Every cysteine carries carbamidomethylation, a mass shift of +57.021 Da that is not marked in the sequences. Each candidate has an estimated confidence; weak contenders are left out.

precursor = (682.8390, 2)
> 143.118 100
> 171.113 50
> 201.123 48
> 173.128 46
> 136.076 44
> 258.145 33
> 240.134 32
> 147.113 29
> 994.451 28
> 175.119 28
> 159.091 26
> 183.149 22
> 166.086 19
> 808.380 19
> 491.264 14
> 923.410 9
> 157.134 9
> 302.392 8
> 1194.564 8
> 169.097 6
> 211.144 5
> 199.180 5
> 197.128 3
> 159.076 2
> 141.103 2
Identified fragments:
| m/z | ion |
|---|---|
| 147.11 | y1 |
| 491.26 | y4 |
| 808.38 | y6 |
| 923.41 | y7 |
| 994.45 | y8 |
| 1194.56 | y10 |
| 171.11 | b2 |
| 258.15 | b3 |
| 201.12 | y2-NH3 |
| 240.13 | b3-H2O |
| 143.12 | a2 |
| 159.09 | immonium W |
Interpretation: GISLAN[+0.9840]WMCLAK, 0.99
Monoisotopic mass: 1363.6628 Da; Backbone bonds with an ion: 7 of 11; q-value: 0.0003; From protein: Lysozyme C (LYZ, P61626); Protein positions: 40-51; Protein's organism: Homo sapiens; Neutral mass: 1363.663 Da

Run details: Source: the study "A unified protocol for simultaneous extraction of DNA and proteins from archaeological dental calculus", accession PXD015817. The sample was prepared from Homo sapiens. Experimental condition: material: archaeological dental calculus. Cleaved with trypsin. Data were collected on Q Exactive.